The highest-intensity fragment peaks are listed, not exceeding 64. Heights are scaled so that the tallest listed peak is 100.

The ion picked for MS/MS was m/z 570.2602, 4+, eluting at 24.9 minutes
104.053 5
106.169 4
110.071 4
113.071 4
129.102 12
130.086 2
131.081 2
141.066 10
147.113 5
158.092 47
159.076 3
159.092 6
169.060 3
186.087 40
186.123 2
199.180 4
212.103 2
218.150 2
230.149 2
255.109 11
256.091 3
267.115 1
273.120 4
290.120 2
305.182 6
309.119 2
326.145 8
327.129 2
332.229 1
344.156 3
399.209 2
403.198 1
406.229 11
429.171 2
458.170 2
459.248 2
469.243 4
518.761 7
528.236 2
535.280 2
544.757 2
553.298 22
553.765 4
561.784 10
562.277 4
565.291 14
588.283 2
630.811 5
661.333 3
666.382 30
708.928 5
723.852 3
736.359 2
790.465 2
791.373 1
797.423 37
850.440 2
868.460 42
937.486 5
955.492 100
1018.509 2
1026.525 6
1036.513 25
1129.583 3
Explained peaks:
104.053,imm(M)
110.071,imm(H)
129.102,y1-H2O
130.086,y1-NH3
147.113,y1
159.092,imm(W)
429.171,b4
459.248,y7 2+
528.236,b5
565.291,y9 2+
630.811,y10 2+
723.852,y11 2+
1129.583,y9
Ranking:
1) QNDAVNSCWMPDSHRLNYK: 90%
Monoisotopic mass: 2277.0055 Da
Precursor mass error: +2.7 ppm
Intensity explained: 11%
Protein match: Ferredoxin (Amuc_1611, B2ULY7)
Taxon: Akkermansia muciniphila
Another precursor seems to contribute: NASAMLFTSAK/2 at m/z 570.79, with b2 186.087, y2 218.150, b3 273.120, y3 305.182, b4 344.156, y4 406.229, y5 553.298, b6 588.283, y6 666.382, y7 797.423, y8 868.460, y9 955.492, y10 1026.525

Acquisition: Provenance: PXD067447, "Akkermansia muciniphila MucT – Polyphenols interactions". The sample was obtained from Akkermansia muciniphila ATCC BAA-835. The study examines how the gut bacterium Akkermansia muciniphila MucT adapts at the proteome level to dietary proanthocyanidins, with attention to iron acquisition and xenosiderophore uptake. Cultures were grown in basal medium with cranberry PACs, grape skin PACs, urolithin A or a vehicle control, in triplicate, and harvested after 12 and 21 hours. Sample conditions: strain: MucT (ATCC BAA-835); material: cells; medium: basal medium; treatment: vehicle control; time: 21 h. The enzyme used for digestion was trypsin. Instrument and fragmentation method: Orbitrap Exploris 480, HCD.